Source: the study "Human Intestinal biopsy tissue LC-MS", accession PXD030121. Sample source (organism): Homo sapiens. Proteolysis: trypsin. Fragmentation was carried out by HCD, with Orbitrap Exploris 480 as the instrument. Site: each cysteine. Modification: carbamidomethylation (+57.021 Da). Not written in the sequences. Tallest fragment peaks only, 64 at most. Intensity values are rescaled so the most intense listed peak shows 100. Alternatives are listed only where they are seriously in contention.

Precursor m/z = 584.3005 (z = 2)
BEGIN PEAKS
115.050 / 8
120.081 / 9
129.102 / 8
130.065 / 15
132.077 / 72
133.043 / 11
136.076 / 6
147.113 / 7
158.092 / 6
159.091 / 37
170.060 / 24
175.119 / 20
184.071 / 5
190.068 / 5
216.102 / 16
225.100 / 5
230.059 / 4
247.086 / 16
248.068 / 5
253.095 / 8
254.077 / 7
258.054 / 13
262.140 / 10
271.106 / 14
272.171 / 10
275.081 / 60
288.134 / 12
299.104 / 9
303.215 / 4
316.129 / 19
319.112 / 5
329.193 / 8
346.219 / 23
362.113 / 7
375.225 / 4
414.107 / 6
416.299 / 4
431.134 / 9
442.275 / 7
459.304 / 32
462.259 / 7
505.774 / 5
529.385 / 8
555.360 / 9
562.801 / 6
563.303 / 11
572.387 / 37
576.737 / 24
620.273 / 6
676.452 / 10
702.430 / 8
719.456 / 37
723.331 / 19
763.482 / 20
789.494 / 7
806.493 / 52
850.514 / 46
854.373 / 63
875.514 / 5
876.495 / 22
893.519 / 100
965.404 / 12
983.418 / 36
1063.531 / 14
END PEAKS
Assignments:
mz,ion
893.519,y7
275.081,b2
806.493,y6
719.456,y5
572.387,y4
459.304,y3
346.219,y2
876.495,y7-NH3
175.119,y1
247.086,a2
258.054,b2-NH3
133.043,C(cam) immonium
555.360,y4-NH3
120.081,F immonium
431.134,b4-H2O
329.193,y2-NH3
702.430,y5-NH3
442.275,y3-NH3
362.113,b3
158.092,y1-NH3
875.514,y7-H2O
248.068,int CS
230.059,int CS-H2O
Best candidate: NCSSFLIK[+43.0058]R
Estimated confidence: 0.90
Next best: nothing close
Chemical formula: C49H82N16O15S
Error: -0.2 ppm
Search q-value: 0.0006
Observed mass: 1166.586 Da